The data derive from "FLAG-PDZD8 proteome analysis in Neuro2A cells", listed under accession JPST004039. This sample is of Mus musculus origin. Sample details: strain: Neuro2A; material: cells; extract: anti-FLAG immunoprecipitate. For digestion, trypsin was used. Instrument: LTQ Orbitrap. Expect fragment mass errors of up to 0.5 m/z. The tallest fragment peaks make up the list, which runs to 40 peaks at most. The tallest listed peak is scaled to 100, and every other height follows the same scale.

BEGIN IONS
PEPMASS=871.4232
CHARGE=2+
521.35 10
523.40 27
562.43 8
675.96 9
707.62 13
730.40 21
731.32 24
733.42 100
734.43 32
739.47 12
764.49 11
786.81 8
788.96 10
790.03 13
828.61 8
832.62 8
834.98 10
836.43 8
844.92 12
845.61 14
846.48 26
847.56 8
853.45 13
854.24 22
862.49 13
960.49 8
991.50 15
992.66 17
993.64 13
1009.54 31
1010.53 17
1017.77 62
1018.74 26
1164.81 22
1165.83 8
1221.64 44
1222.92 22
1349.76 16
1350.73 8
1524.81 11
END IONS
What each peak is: y4 at 523.40; y6 at 733.42; y7 at 846.48; y8 at 960.49; y9 at 1017.77; y11 at 1221.64; y12 at 1349.76; y13^2 at 739.47; y14^2 at 790.03; b4 at 521.35; b9 at 1009.54; b13 at 1524.81; b7-H2O at 764.49; b9-H2O at 991.50; precursor-H2O^2 at 862.49; y6 isotope at 734.43; y7 isotope at 847.56; b9 isotope at 1010.53; y9 isotope at 1018.74; y12 isotope at 1350.73
Putative peptide: YTQQGFGNLPIC(pam)MAK
Estimated confidence: likely, 70%